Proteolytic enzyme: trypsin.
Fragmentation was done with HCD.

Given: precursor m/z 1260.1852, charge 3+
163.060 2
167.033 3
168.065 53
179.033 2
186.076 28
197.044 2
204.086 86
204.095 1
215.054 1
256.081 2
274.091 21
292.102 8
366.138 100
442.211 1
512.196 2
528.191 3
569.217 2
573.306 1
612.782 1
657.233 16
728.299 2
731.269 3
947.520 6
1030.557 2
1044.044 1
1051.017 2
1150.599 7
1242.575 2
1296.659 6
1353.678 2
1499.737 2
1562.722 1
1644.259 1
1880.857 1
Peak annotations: none
ID: no confident match
Observed mass: 3777.534 Da